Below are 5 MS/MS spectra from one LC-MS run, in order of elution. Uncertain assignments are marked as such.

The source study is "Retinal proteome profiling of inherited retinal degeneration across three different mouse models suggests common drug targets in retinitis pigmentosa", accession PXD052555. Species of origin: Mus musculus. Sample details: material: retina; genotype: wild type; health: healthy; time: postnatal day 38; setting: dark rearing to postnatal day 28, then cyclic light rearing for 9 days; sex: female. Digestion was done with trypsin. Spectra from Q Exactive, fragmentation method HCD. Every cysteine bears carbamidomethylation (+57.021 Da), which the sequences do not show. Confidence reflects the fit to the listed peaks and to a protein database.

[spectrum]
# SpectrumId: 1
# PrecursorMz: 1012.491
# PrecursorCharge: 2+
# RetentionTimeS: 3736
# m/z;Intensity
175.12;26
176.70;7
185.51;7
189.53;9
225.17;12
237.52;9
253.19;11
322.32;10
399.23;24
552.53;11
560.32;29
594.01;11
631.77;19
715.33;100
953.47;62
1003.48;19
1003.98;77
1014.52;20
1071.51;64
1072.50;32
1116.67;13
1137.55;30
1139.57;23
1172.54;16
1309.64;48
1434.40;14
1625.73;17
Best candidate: RIEGSGDQIDTYELSGGAR (0.90)
Peak assignments:
175.12 y1 +R
560.32 y6
953.47 y9 +TYE
1309.64 y12 +QID
1625.73 y16
399.23 b3 +RIE
715.33 b7
1071.51 b10 +QID
1172.54 b11 +T
1003.48 parent-H2O++
1003.98 parent-NH3++

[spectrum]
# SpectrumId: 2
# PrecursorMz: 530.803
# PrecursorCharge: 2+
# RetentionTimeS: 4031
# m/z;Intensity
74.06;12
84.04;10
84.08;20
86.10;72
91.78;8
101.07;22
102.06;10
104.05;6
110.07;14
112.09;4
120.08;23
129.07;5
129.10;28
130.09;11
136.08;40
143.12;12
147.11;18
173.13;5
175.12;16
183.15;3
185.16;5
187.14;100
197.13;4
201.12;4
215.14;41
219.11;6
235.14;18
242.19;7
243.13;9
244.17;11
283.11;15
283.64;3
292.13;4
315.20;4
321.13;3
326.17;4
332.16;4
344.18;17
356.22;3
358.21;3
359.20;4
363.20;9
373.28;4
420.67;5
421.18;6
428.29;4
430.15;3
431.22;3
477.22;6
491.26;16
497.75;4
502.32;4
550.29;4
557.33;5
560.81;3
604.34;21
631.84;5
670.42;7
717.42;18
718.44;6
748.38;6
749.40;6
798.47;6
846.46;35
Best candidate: TLELLQSTR (0.99)
Peak assignments:
175.12 y1 +R
363.20 y3 +ST
491.26 y4 +Q
604.34 y5 +L
717.42 y6 +L
846.46 y7 +E
215.14 b2 +TL
344.18 b3 +E
197.13 b2-H2O
326.17 b3-H2O
74.06 a1
187.14 a2
243.13 LE internal
356.22 LEL internal
84.04 immonium E-H2O
86.10 immonium L/I
101.07 immonium Q
102.06 immonium E
112.09 immonium R-NH3

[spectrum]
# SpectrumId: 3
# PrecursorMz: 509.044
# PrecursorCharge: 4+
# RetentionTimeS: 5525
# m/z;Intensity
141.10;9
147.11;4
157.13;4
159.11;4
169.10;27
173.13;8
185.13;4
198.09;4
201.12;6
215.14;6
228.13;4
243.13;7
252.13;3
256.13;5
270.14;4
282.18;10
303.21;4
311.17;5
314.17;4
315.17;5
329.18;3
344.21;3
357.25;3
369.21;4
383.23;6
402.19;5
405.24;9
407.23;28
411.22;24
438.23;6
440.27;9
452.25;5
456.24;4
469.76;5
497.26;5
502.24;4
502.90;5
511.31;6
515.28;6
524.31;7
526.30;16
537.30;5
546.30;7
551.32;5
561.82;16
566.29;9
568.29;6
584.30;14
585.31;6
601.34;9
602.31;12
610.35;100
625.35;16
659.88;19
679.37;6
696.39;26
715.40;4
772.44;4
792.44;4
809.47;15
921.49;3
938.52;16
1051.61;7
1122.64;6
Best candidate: no peptide assigned

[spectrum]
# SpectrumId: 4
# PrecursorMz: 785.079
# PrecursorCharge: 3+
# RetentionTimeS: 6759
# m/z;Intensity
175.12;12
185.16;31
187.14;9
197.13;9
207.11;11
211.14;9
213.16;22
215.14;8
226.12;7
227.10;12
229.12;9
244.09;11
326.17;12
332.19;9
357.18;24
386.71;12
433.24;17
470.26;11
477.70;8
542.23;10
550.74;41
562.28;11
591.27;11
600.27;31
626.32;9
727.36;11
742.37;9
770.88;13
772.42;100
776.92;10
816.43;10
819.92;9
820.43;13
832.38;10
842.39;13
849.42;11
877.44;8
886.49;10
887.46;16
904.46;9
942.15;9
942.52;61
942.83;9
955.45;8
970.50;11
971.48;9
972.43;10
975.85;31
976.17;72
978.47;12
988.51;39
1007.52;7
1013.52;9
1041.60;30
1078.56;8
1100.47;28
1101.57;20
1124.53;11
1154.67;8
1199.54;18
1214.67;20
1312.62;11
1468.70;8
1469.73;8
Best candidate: EEDWRNAAQVLVGIPLETGQK (0.99)
Peak assignments:
332.19 y3 +GQK
433.24 y4 +T
562.28 y5 +E
772.42 y7 +PL
386.71 y7++
942.52 y9 +GI
1041.60 y10 +V
1154.67 y11 +L
1100.47 b9
550.74 b9++
1199.54 b10 +V
600.27 b10++
1312.62 b11 +L
477.70 b8-H2O++
591.27 b10-H2O++
887.46 b16-H2O++
185.16 VL-CO internal
211.14 IP internal
213.16 VL internal

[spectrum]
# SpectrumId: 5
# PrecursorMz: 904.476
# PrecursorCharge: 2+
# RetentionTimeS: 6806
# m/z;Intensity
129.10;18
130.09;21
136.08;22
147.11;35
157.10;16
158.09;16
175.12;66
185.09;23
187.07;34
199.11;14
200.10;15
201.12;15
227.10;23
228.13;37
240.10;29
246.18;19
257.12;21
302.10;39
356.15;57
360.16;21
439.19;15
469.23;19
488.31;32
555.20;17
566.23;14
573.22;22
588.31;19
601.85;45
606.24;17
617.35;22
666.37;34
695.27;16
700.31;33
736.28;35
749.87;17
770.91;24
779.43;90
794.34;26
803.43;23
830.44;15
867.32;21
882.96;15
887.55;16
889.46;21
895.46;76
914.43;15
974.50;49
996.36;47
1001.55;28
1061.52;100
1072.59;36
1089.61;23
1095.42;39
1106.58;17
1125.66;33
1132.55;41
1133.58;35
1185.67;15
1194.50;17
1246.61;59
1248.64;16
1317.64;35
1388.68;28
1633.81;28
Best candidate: YSPEEIAMATVTALRR (0.90)
Peak assignments:
175.12 y1 +R
887.55 y8
1089.61 y10 +AM
601.85 y11++ +I
666.37 y12++ +E
779.43 y14++ +PE
606.24 b5
1633.81 b15
158.09 y1-NH3
1001.55 y9-NH3
1072.59 y10-NH3
1185.67 y11-NH3
770.91 y14-NH3++
895.46 parent-H2O++
356.15 PEE internal
469.23 PEEI internal
136.08 immonium Y